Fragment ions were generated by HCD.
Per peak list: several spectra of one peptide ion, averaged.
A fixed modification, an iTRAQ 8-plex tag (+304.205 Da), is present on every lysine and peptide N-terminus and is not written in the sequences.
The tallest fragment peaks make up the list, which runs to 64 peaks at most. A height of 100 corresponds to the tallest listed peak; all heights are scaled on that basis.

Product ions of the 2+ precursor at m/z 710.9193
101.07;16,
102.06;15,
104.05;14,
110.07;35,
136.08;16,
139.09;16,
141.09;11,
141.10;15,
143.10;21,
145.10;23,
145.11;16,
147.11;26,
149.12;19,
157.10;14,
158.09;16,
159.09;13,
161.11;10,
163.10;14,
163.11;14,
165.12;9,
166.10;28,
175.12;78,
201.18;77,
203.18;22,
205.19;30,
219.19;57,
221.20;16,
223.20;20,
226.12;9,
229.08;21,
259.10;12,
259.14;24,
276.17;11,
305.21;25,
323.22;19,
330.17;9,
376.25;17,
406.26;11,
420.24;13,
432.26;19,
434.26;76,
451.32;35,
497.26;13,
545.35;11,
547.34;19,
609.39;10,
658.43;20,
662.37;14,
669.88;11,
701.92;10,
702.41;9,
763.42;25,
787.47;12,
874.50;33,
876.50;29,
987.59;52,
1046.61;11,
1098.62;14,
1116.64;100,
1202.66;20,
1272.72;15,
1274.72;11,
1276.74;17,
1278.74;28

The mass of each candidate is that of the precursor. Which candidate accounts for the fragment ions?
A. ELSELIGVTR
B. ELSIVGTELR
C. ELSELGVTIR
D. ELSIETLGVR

A, sequence ELSELIGVTR.

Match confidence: secure, 99%
Peak assignments:
- 102.06: imm(E)
- 158.09: y1-NH3
- 175.12: y1
- 259.14: y2-NH3
- 276.17: y2
- 305.21: whole tag
- 330.17: internal LSE
- 406.26: a1
- 432.26: y4
- 434.26: b1
- 545.35: y5
- 547.34: b2
- 658.43: y6
- 701.92: parent-H2O^2+
- 702.41: parent-NH3^2+
- 763.42: b4
- 787.47: y7
- 874.50: y8
- 876.50: b5
- 987.59: y9
- 1046.61: b7